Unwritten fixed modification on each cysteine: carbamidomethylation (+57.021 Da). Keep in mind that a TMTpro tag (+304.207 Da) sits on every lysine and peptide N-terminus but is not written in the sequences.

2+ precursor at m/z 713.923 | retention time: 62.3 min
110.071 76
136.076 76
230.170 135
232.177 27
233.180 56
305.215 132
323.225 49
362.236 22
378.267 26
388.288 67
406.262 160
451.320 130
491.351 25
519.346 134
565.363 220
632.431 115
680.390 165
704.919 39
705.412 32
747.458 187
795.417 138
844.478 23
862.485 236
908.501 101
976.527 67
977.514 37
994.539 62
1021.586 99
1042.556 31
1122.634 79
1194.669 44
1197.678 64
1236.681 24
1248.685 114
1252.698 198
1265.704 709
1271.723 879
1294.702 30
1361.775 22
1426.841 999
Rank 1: TLLDDNK (0.99)
Elemental formula: C50[13C]14H109N11[15N]4O20
Intensity explained: 52%
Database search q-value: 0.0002
From protein: N-acyl-phosphatidylethanolamine-hydrolyzing phospholipase D (Napepld, Q769K2)
Location: 258-264
Species: Rattus norvegicus
Order taken from the database: none
Labelled peaks:
ion	m/z
cleaved tag	305.215
a1	378.267
b1	406.262
y1	451.320
a2	491.351
b2	519.346
y2	565.363
b3	632.431
y3	680.390
parent-H2O²⁺	704.919
parent-NH3²⁺	705.412
b4	747.458
y4	795.417
b5-H2O	844.478
b5	862.485
y5	908.501
b6	976.527
y6	1021.586
parent	1426.841

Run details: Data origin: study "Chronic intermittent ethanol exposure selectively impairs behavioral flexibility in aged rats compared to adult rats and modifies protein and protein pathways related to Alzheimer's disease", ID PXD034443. Species of origin: Rattus norvegicus. Experimental condition: material: hippocampus; time: young adult (8 weeks old at start); tmt mix: ethanol gavage and water gavage rats; fraction: 3. Cleavage enzyme: trypsin. MS instrument: Q Exactive HF.